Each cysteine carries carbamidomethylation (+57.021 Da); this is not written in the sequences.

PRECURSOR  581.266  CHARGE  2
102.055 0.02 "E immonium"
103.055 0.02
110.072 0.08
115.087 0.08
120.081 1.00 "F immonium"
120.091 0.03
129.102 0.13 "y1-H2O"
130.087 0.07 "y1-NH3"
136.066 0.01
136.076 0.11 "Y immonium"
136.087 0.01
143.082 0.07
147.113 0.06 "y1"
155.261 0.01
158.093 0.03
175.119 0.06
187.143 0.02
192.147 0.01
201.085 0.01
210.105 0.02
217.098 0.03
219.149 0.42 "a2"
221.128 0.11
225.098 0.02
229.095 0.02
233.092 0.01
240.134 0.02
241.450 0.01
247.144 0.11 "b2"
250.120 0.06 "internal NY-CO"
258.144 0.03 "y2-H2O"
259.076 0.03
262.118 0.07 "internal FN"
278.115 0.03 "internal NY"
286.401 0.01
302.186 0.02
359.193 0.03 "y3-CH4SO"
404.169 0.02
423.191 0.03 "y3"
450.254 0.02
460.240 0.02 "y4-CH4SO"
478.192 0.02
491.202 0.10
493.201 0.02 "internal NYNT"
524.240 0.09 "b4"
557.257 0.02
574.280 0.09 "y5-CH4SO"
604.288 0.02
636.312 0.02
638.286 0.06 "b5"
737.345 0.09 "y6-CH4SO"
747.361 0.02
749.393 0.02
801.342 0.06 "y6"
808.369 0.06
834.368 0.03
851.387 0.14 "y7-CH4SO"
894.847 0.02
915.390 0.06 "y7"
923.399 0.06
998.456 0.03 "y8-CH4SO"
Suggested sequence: VFNYNTM[Oxidation]EK
Estimated confidence: 99%
Modified residues: oxidation on M7; Chemical formula: C51H76N12O17S; Calculated mass: 1160.5172 Da; Matched intensity: 71%; Bond coverage: 6 of 8; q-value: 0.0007; Taxon: Phaeodactylum tricornutum

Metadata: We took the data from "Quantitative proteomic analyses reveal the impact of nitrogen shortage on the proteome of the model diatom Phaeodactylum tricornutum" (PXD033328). Sample from Phaeodactylum tricornutum. The study provides a reference proteome of the model diatom Phaeodactylum tricornutum under nitrogen shortage. Cells were grown for 7 days in triplicate flasks in nitrogen-rich (10N10P) or nitrate-free (00N10P) artificial seawater medium, and proteomes were compared by label-free quantitative proteomics. Sample details: strain: Pt1 CCMP2561; material: cells; time: 7 days. Proteolytic enzyme: trypsin. Spectra were recorded on Q Exactive HF using HCD fragmentation.